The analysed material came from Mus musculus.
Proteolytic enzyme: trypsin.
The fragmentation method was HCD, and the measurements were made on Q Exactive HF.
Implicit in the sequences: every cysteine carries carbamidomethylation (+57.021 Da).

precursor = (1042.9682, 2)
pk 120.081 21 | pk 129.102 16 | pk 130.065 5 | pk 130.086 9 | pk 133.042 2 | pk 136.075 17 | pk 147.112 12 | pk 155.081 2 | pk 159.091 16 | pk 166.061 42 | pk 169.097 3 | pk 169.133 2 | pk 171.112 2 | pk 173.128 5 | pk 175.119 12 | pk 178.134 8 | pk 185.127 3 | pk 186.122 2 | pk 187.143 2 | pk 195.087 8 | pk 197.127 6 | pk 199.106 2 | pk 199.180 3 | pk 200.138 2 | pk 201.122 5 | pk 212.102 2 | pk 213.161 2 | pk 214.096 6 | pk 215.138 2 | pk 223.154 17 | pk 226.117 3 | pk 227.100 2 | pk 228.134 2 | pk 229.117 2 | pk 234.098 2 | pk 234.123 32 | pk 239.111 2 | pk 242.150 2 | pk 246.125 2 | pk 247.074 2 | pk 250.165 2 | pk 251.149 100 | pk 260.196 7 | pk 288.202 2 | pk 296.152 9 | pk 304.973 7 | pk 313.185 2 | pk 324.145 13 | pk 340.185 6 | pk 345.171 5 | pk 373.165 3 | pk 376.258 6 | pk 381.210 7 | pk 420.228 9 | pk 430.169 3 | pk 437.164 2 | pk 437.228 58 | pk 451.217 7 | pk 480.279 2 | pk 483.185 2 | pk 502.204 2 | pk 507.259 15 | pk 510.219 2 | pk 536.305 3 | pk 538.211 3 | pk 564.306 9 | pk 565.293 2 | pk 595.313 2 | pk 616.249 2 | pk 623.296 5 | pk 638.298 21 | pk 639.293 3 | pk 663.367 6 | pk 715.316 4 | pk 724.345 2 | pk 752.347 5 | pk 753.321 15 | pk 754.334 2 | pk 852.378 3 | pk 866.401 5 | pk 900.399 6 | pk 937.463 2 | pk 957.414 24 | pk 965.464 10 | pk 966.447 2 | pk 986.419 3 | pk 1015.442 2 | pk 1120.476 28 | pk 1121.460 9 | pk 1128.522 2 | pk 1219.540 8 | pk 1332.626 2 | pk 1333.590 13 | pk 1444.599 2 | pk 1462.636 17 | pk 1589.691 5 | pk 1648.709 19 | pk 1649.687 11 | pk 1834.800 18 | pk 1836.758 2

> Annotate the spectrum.
- 147.112: y1 +K
- 260.196: y2 +I
- 420.228: y3 +C
- 507.259: y4 +S
- 638.298: y5 +M
- 753.321: y6 +D
- 900.399: y7 +F
- 957.414: y8 +G
- 1120.476: y9 +Y
- 1219.540: y10 +V
- 1333.590: y11 +N
- 1462.636: y12 +E
- 1648.709: y13 +W
- 1834.800: y14 +W
- 986.419: y15++ +H
- 251.149: b2 +IH
- 437.228: b3 +W
- 752.347: b5 +WE
- 866.401: b6 +N
- 965.464: b7 +V
- 1128.522: b8 +Y
- 1332.626: b10 +GF
- 129.102: y1-H2O
- 130.086: y1-NH3
- 1444.599: y12-H2O
- 715.316: b11-H2O++
- 223.154: a2
- 937.463: a7
- 247.074: internal-DM
- 296.152: internal-HW-CO
- 324.145: internal-HW
- 345.171: internal-WW-CO
- 373.165: internal-WW
- 430.169: internal-WEN
- 483.185: internal-YGFD
- 502.204: internal-WWE
- 616.249: internal-WWEN
- 120.081: imm(F)
- 133.042: imm(C(cam))
- 136.075: imm(Y)
- 159.091: imm(W)

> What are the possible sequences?
1. IHWWENVYGFDMSCIK [0.99]

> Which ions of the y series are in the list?
y1, y2, y3, y4, y5, y6, y7, y8, y9, y10, y11, y12, y13, y14 and y15.

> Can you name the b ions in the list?
b2, b3, b5, b6, b7, b8 and b10.

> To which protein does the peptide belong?
Protein arginine N-methyltransferase 1 (Prmt1, Q9JIF0), residues 213 to 228.

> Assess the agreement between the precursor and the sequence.
Expected m/z 1042.9715; deviation -3.2 ppm.